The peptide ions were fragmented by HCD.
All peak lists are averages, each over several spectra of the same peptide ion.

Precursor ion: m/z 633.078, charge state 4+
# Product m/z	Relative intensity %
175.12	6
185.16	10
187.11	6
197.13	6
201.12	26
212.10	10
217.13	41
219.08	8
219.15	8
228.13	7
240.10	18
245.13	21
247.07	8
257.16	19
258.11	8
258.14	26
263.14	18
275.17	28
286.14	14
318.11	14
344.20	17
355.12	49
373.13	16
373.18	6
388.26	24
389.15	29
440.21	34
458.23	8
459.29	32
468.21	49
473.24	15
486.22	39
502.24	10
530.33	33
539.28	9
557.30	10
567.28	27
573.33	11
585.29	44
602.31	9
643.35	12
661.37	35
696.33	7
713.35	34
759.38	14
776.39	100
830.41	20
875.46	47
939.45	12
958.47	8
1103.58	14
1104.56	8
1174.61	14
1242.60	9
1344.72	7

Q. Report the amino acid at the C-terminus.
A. K = lysine.

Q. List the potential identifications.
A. EQDLVQPFVEGLADIVDMAAIQK (almost certain)

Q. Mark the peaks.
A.
- y(2)+ +QK, 275.17
- y(3)+ +I, 388.26
- y(4)+ +A, 459.29
- y(5)+ +A, 530.33
- y(6)+ +M, 661.37
- y(7)+ +D, 776.39
- y(8)+ +V, 875.46
- y(10)+ +DI, 1103.58
- y(11)+ +A, 1174.61
- y(13)+ +GL, 1344.72
- b(2)+ +EQ, 258.11
- b(3)+ +D, 373.13
- b(4)+ +L, 486.22
- b(5)+ +V, 585.29
- b(6)+ +Q, 713.35
- b(11)+, 1242.60
- y(2)-H2O+, 257.16
- y(2)-NH3+, 258.14
- b(2)-H2O+, 240.10
- b(3)-H2O+, 355.12
- b(4)-H2O+, 468.21
- b(5)-H2O+, 567.28
- b(8)-H2O+, 939.45
- a(4)+, 458.23
- a(5)+, 557.30
- PF-CO internal, 217.13
- DM-CO internal, 219.08
- VQ internal, 228.13
- PF internal, 245.13
- DM internal, 247.07
- VEG internal, 286.14
- DMA internal, 318.11
- PFV internal, 344.20
- QPF internal, 373.18
- DMAA internal, 389.15
- PFVE internal, 473.24
- PFVEGL internal, 643.35
- y(10)+ iso1, 1104.56